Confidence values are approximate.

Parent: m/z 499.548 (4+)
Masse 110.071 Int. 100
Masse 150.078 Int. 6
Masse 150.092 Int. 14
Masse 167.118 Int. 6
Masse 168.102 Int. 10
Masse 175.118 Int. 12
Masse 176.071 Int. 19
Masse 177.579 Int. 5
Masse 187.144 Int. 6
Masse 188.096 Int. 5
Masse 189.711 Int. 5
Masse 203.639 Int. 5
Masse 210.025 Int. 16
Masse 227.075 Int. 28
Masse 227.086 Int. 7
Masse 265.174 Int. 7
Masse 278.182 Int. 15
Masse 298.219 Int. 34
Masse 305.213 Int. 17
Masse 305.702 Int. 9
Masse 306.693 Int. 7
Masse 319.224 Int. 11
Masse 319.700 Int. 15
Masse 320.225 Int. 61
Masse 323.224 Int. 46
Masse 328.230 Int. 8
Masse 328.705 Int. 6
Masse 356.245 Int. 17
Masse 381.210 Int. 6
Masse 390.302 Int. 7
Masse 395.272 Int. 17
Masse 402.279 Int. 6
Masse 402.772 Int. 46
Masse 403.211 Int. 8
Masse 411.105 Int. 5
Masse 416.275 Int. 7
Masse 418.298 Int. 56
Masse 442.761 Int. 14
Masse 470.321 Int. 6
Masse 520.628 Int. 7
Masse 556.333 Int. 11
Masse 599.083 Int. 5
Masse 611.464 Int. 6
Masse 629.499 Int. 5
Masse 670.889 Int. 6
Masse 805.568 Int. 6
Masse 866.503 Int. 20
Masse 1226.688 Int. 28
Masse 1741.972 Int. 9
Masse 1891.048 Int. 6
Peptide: [+304.2071]-LHTLDIYK[+304.2071]PMR - 0.99
Molecular formula: C79[13C]14H153N19[15N]4O22S | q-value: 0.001 | Measured neutral mass: 1994.163 Da | Residues whose order the peaks leave open: I6-K8, P9-M10
Fragment annotation: y1 (175.12), y3 (403.21), y6++ (556.33), y7 (1226.69), b1 (418.30), b2++ (278.18), b3++ (328.71), b5++ (442.76), b3-H2O++ (319.70), b5-H2O (866.50), a1 (390.30), immonium H (110.07), tag ion (305.21)

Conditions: Proteins were proteolysed with trypsin. The mass spectrometer was Orbitrap Exploris 480. The software merged each recognised isotope cluster into one peak at charge 1.